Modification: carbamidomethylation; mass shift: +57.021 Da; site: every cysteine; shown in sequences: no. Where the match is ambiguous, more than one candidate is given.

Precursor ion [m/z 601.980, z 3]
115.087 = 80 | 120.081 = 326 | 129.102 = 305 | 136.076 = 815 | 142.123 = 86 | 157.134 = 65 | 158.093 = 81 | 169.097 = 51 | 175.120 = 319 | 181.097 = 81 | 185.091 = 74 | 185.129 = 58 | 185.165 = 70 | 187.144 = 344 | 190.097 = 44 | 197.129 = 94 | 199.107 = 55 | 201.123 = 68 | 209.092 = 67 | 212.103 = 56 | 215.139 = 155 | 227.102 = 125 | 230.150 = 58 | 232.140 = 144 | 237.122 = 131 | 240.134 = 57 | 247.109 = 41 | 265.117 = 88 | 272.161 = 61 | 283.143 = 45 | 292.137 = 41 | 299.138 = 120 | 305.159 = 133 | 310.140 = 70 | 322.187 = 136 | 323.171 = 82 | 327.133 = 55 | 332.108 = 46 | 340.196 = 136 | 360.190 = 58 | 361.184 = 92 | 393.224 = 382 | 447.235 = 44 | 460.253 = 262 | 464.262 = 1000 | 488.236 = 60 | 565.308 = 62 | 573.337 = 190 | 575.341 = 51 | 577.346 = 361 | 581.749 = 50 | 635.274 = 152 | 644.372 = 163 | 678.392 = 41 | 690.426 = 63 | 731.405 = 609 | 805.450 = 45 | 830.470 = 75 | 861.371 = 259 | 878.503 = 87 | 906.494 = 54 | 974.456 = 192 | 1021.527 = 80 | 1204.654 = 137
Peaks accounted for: y1 +R at 175.120, y2 +G at 232.140, y3 +E at 361.184, y3 2+ at 181.097, y4 +V at 460.253, y5 +L at 573.337, y6 +A at 644.372, y7 +S at 731.405, y8 +V at 830.470, b3 +GPH at 292.137, b6 +VDE at 635.274, b8 +PE at 861.371, b9 +L at 974.456, y1-NH3 at 158.093, SAL internal at 272.161
Peptide call: GPHVDEPELVSALVEGR - confident, 99%
Modifications: none | Chemical formula: C78H126N22O27 | Calculated monoisotopic mass: 1802.9163 Da | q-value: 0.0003 | Residues whose order the peaks leave open: G1-H3, V4-E6, P7-E8

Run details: The biological source of the sample is Brachypodium distachyon. The sample was digested using trypsin. These spectra were measured on Q Exactive HF. Multiply charged fragments may be listed at their singly charged m/z, since the data were charge-deconvoluted.